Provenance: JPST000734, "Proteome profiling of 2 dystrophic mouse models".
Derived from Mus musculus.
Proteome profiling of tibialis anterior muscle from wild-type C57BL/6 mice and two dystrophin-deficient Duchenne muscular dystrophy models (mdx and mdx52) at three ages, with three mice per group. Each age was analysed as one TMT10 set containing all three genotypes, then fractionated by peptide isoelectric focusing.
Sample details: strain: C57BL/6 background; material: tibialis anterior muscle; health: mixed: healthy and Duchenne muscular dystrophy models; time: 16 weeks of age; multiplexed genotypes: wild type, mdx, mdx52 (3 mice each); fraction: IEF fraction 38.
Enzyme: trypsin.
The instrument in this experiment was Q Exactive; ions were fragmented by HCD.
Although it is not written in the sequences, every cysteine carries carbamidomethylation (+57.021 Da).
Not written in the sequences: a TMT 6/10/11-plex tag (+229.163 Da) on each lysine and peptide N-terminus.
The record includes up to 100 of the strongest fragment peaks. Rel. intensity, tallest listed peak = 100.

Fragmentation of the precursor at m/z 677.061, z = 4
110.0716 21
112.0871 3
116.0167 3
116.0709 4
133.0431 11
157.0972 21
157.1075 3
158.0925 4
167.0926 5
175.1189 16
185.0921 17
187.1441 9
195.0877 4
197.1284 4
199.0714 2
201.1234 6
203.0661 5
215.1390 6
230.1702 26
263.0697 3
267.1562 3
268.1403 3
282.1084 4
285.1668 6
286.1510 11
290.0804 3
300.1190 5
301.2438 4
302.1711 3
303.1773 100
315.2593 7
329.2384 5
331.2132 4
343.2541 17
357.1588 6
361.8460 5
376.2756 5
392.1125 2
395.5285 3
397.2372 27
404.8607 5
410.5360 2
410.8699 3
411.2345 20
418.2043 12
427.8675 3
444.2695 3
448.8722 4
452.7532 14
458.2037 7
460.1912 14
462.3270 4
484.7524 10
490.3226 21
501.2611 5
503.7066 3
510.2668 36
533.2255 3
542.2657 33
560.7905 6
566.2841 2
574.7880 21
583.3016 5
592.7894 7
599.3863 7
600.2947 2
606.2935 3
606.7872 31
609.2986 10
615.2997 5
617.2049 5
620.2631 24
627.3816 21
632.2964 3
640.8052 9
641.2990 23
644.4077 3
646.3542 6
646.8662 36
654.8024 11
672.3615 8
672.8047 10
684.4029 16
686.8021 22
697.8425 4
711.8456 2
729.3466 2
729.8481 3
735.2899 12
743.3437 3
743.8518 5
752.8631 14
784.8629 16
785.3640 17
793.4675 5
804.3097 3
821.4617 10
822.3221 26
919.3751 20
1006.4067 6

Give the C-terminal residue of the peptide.
R, that is, arginine.

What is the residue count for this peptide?
21 residues in total.

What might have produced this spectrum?
LFHGHM[Oxidation]DECLTISPSDSDDQR
Confidence in the match: confident

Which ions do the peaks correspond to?
y2 = 303.18 | b7++ = 542.27 | b8++ = 606.79 | intact tag = 230.17 | y7 = 822.32 | y5 = 620.26 | b9++ = 686.80 | H immonium = 110.07 | internal SP-CO = 157.10 | b3 = 627.38 | b2 = 490.32 | y8 = 919.38 | b5++ = 411.23 | b1 = 343.25 | b11-H2O++ iso1 = 785.36 | internal SP = 185.09 | y1 = 175.12 | b4 = 684.40 | b11-H2O++ = 784.86 | y8++ = 460.19 | y3 = 418.20 | y6 = 735.29 | y2-NH3 = 286.15 | C(cam) immonium = 133.04 | b6++ = 484.75 | precursor-NH3++++ = 672.80 | b5 = 821.46 | internal LT-CO = 187.14 | a3 = 599.39 | b9+++ = 458.20 | a1 = 315.26 | y9 = 1006.41 | internal IS = 201.12 | y2-H2O = 285.17 | internal LT = 215.14 | a5 = 793.47 | b7+++ = 361.85 | b8+++ = 404.86 | internal PSD = 300.12 | internal SD = 203.07 | b10++ iso1 = 743.85 | internal HG-CO = 167.09 | internal PSDSDD = 617.20 | a2 = 462.33 | internal PSD-H2O = 282.11 | y1-NH3 = 158.09 | internal HG = 195.09 | internal LT-H2O = 197.13 | y7-H2O = 804.31 | internal M[Oxidation]D = 263.07 | y1-H2O = 157.11 | b10++ = 743.34 | y9++ = 503.71 | internal TIS = 302.17 | y4 = 533.23 | R-NH3 immonium = 112.09 | internal EC = 290.08 | internal M[Oxidation]DE = 392.11

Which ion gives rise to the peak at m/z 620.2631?
m/z 620.2631 = y5; the last 5 residues (SDDQR), charge 1+.

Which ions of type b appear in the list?
b1, b2, b3, b4, b5, b6, b7, b8, b9 and b10.